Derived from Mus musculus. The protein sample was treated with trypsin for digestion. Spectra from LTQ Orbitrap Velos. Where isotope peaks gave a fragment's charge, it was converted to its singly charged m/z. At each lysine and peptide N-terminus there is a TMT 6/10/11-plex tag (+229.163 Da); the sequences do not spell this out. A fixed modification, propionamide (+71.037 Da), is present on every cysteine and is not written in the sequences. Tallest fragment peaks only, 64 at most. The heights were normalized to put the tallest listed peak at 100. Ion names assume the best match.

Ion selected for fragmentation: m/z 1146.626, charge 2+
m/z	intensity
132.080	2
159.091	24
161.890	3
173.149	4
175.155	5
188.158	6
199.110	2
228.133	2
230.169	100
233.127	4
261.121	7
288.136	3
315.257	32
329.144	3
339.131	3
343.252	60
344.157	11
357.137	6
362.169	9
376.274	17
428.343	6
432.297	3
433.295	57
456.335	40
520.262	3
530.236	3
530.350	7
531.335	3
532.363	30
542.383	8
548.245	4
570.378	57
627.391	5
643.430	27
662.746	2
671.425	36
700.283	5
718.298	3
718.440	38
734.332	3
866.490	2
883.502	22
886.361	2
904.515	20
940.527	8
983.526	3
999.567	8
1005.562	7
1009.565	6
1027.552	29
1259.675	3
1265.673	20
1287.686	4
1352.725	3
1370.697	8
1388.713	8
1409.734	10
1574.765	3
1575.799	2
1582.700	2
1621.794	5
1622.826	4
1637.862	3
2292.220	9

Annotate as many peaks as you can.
{"imm(W)": 159.091, "internal LN": 228.133, "intact tag": 230.169, "internal PY-CO": 233.127, "internal PY": 261.121, "a1": 315.257, "b1": 343.252, "internal PYT-H2O": 344.157, "internal PDGS": 357.137, "internal PYT": 362.169, "y1": 376.274, "a2": 428.343, "y2": 433.295, "b2": 456.335, "y3": 532.363, "a3": 542.383, "internal PYTW": 548.245, "b3": 570.378, "a4": 643.430, "b4": 671.425, "y4": 718.440, "b6": 883.502, "y5": 904.515, "b7": 940.527, "a8": 999.567, "y6": 1005.562, "b8": 1027.552, "y8": 1265.673, "y9": 1352.725, "b11-H2O": 1370.697, "b11": 1388.713, "y10": 1409.734, "y12": 1621.794, "p": 2292.220}

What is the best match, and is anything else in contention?
LLNTPDGSPYTWWVGK
Estimated probability: 99%
Runners-up: nothing close

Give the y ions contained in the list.
y1, y2, y3, y4, y5, y6, y8, y9, y10 and y12.

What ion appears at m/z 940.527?
That peak, m/z 940.527, is b7: the first 7 residues (LLNTPDG), charge 1+.